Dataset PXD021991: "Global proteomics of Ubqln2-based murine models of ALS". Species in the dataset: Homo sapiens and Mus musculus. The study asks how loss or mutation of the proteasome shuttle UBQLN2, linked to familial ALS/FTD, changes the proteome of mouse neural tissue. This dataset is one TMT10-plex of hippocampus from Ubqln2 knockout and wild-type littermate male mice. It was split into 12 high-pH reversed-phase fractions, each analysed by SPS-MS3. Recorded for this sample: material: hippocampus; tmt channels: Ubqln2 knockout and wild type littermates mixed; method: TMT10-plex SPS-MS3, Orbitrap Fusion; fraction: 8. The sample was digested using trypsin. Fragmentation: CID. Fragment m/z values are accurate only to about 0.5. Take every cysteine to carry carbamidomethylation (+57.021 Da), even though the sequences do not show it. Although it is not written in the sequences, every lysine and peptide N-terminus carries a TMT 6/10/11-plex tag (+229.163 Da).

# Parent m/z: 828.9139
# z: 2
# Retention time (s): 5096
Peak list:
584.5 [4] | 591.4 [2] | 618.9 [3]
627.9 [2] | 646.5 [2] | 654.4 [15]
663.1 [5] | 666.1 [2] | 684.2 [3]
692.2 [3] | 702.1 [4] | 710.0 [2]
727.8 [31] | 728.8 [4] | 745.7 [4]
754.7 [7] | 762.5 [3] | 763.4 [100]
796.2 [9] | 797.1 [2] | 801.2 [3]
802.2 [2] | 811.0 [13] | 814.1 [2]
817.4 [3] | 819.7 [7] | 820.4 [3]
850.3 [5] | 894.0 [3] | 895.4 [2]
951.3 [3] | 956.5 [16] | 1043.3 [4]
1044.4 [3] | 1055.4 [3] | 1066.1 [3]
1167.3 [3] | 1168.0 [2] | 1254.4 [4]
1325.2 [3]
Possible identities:
  VTM[Oxidation]SVSTDTSAEAL - firm, 99%
Modified residues: oxidation on M3
Error: +0.3 ppm
Share of listed intensity explained: 44%
Bonds covered: 6 of 13
Precursor neutral mass: 1655.813 Da
Peak annotations:
m/z 763.4: b5
m/z 819.7: prec-H2O++
m/z 850.3: b6
m/z 894.0: y9
m/z 951.3: b7
m/z 1066.1: b8
m/z 1167.3: b9
m/z 1254.4: b10